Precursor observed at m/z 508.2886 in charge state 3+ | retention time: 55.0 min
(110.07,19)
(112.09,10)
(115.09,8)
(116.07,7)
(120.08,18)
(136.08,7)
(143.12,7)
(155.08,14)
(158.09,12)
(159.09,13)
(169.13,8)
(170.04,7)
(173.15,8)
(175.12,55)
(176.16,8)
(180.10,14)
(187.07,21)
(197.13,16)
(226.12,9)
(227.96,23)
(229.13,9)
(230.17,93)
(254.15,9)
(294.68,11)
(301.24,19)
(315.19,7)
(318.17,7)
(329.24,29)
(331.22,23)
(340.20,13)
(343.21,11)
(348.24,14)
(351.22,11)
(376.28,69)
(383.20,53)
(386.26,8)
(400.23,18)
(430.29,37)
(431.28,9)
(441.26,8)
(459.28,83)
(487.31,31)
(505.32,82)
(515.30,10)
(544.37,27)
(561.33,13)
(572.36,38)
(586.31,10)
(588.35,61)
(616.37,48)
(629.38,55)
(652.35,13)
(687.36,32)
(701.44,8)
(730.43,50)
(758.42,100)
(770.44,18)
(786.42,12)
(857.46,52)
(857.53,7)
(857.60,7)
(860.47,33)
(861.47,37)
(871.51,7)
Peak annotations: 376.28 (y1+ +K(tmt)), 505.32 (y2+ +E), 652.35 (y3+ +M(ox)), 331.22 (b1+ +(tmt)-T), 459.28 (b2+ +Q), 572.36 (b3+ +L), 629.38 (b4+ +G), 758.42 (b5+ +E), 871.51 (b6+ +L), 487.31 (y2-H2O+), 588.35 (y3-CH4SO+), 318.17 (y3-NH3++), 701.44 (y4-CH4SO+), 441.26 (b2-H2O+), 431.28 (a2+), 544.37 (a3+), 730.43 (a5+), 230.17 (intact tag)
Possible sequences: {"(tmt)-TQLGELM(ox)EK(tmt)": 0.99}
Modifications: a TMT 6/10/11-plex tag on the N-terminus, oxidation on M7 and a TMT 6/10/11-plex tag on K9; Elemental formula: C60[13C]8H117N13[15N]2O21S; Calculated monoisotopic mass: 1521.8478 Da; Error: -2.5 ppm; Source protein: Myosin heavy chain 95F (jar, Q01989)

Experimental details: Source species: Drosophila melanogaster. Recorded for this sample: material: embryos; time: 18-24 h after egg laying; extract: anti-HA immunoprecipitation; mixed conditions: BRWD3-HA IP and Oregon-R control IP, 3 replicates each. The enzyme used for digestion was trypsin. These are HCD spectra acquired on Orbitrap Fusion.